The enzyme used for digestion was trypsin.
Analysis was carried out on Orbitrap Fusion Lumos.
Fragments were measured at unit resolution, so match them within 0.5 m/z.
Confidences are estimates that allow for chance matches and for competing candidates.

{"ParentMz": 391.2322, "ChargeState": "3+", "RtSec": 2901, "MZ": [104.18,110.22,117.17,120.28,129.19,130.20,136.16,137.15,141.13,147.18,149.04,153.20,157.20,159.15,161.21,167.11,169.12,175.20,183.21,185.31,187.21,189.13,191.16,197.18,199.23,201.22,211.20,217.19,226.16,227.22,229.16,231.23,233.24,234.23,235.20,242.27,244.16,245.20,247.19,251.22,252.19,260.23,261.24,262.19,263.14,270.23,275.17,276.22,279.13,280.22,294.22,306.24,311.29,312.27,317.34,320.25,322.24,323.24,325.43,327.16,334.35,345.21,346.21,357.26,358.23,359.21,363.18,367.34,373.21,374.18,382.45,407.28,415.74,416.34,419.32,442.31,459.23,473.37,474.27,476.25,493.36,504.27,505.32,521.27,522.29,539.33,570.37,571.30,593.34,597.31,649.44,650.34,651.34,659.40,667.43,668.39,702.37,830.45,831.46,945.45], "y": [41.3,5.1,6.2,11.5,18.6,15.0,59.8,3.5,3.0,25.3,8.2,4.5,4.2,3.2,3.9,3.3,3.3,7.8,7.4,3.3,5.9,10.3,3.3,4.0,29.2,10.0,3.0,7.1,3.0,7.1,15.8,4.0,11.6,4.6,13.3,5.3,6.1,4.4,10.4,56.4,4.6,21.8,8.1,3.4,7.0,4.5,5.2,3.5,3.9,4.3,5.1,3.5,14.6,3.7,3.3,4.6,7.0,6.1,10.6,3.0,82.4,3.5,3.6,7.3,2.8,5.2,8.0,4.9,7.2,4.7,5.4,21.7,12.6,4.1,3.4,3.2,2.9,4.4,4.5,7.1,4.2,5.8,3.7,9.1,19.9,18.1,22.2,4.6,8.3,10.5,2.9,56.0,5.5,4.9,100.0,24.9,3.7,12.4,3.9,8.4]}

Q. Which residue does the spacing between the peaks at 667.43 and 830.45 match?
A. For a gap of 163.02, the match is tyrosine (Y), with residue mass 163.06.

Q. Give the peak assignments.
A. {"y1-H2O": 129.19, "immonium Y": 136.16, "y1": 147.18, "a2": 199.23, "b2": 227.22, "y2": 260.23, "y6^2": 334.35, "y3": 357.26, "y7^2": 415.74, "y5": 570.37, "y5 13C": 571.30, "b6": 659.40, "y6": 667.43, "y6 13C": 668.39, "y7": 830.45, "y7 13C": 831.46, "y8": 945.45}

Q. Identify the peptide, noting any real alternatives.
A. ILDYPGRPLK 99%